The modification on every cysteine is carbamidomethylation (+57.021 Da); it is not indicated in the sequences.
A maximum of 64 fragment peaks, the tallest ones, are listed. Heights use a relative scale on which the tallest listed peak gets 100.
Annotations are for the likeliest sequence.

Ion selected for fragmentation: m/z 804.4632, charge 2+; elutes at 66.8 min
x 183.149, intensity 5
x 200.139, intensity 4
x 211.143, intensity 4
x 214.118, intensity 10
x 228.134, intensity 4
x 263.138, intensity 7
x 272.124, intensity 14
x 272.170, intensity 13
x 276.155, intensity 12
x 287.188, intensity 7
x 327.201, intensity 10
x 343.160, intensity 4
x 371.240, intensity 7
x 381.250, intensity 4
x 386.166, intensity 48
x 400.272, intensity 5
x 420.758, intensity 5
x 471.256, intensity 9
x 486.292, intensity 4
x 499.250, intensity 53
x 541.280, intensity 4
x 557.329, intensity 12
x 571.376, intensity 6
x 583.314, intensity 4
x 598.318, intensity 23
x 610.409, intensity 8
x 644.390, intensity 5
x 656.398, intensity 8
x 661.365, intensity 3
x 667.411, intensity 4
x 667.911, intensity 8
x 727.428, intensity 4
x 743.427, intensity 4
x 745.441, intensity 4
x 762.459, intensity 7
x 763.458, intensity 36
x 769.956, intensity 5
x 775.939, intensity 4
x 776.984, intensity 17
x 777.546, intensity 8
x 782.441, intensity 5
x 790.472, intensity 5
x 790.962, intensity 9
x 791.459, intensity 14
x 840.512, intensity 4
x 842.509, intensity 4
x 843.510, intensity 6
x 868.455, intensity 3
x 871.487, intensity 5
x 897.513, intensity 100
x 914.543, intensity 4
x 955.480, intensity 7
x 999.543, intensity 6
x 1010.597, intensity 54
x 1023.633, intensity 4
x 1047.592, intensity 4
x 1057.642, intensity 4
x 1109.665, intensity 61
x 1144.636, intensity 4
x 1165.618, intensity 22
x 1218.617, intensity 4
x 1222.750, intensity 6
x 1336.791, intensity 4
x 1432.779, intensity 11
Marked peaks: 183.15 (int(LP-CO)) | 200.14 (int(NI-CO)) | 211.14 (int(LP)) | 214.12 (int(VN)) | 228.13 (int(NI)) | 272.12 (b2) | 272.17 (y2) | 327.20 (int(VNI)) | 371.24 (y3) | 386.17 (b3) | 471.26 (a4) | 499.25 (b4) | 598.32 (b5) | 897.51 (y8) | 1010.60 (y9) | 1109.67 (y10) | 1222.75 (y11) | 1336.79 (y12)
Likeliest peptide: [Carbamyl]-EVNIVLPTQSIVPR
Confidence: 90%
Mods: carbamylation on the N-terminus
Monoisotopic mass: 1606.9043 Da
Matched intensity: 57%
Bond coverage: 7 of 13
Protein match: Nitric oxide-associated protein 1 (NOA1, Q8NC60)
Species: Homo sapiens
Precursor neutral mass: 1606.912 Da
Stretches of unproven order: E1-V2, P7-I11, P13-R14

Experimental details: The sample comes from Homo sapiens. Experimental condition: strain: BT-474; material: cultured breast cancer cells; extract: full proteome, hydrophilic strong anion exchange fractionation; fraction: 4. For digestion, trypsin was used. Method used for fragmentation: HCD.